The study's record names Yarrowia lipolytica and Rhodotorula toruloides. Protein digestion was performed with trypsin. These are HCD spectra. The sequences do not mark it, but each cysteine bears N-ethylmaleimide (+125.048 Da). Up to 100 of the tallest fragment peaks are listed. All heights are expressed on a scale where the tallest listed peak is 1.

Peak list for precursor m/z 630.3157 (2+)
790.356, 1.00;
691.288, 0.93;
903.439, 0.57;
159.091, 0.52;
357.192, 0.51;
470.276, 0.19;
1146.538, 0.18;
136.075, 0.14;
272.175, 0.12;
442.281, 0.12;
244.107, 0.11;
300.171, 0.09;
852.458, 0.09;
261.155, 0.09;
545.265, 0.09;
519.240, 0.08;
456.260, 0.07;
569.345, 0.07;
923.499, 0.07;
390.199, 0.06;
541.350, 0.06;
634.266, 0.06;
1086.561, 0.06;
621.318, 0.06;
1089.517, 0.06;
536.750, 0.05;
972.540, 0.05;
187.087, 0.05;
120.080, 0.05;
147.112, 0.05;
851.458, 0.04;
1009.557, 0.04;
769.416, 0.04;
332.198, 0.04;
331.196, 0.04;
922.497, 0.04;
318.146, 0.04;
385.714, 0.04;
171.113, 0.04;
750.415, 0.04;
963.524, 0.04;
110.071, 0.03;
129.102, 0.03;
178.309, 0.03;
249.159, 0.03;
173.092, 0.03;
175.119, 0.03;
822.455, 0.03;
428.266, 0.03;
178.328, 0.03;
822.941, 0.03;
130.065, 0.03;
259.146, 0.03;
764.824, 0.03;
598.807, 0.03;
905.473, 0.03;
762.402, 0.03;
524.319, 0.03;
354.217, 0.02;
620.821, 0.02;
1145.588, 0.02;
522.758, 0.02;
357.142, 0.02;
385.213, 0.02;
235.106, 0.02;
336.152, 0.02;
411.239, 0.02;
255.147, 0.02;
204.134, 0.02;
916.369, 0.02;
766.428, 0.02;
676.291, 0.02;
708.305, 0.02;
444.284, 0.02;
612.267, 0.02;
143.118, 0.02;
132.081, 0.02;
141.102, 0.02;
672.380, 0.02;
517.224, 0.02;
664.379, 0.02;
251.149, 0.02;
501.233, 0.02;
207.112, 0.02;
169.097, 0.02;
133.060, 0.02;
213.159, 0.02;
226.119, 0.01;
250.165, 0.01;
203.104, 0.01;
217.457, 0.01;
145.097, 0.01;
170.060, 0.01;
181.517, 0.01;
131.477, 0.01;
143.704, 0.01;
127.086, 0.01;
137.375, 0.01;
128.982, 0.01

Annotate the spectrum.
y1 at 147.11, y2 at 204.13, y3 at 261.16, y4 at 390.20, y5 at 519.24, y6 at 634.27, y7 at 691.29, y8 at 790.36, y9 at 903.44, y10 at 1089.52, y10(2+) at 545.27, y11 at 1146.54, b2 at 171.11, b3 at 357.19, b4 at 470.28, b5 at 569.35, y1-H2O at 129.10, y5-H2O at 501.23, y10-NH3(2+) at 536.75, a2 at 143.12, a4 at 442.28, a5 at 541.35, prec-H2O(2+) at 621.32, internal LV at 213.16, internal GW at 244.11, internal WL-CO at 272.18, internal WL at 300.17, internal GWLV at 456.26, immonium W at 159.09

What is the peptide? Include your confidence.
1. LGWLVGDEEGGK	near certain

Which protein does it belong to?
Uncharacterized protein (FGENESH: predicted gene_8.471, A0A0K3CJQ8, Rhodotorula toruloides), residues 240 to 251.

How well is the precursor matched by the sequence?
Calculated m/z: 630.3170; error: -2.0 ppm.

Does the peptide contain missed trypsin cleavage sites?
None.

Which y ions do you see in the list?
y1, y2, y3, y4, y5, y6, y7, y8, y9, y10 and y11.